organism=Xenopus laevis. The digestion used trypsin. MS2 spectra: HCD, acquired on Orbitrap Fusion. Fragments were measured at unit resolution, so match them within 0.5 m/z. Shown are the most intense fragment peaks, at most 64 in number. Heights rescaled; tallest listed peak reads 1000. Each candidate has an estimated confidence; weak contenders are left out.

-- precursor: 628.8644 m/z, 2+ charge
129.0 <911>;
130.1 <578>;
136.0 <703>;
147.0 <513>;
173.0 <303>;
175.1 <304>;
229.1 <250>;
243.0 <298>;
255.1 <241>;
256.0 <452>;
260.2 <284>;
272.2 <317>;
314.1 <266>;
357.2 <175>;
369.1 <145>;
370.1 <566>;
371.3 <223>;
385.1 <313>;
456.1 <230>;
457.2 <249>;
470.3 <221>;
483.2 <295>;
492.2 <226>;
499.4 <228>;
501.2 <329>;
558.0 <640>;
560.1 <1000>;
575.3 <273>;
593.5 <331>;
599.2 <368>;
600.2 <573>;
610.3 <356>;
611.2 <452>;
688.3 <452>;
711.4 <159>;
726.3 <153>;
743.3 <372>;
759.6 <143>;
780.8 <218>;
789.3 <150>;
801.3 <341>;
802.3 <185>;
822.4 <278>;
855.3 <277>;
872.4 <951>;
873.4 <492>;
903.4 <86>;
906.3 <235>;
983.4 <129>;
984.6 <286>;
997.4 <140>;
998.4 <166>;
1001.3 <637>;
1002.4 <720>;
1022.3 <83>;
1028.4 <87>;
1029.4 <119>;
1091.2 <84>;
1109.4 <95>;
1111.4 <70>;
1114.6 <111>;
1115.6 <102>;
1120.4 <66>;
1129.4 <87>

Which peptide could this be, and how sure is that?
1. AAIEALNGKEIK [99%]

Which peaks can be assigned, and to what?
129.0 (y_1-H2O) | 147.0 (y_1) | 243.0 (y_2-NH3) | 256.0 (b_3) | 260.2 (y_2) | 357.2 (a_4) | 385.1 (b_4) | 456.1 (b_5) | 501.2 (y_9++) | 558.0 (y_10++) | 593.5 (y_11++) | 688.3 (y_6) | 801.3 (y_7) | 802.3 (y_7 M+1) | 872.4 (y_8) | 873.4 (y_8 M+1) | 983.4 (y_9-H2O) | 997.4 (b_10) | 1001.3 (y_9) | 1114.6 (y_10)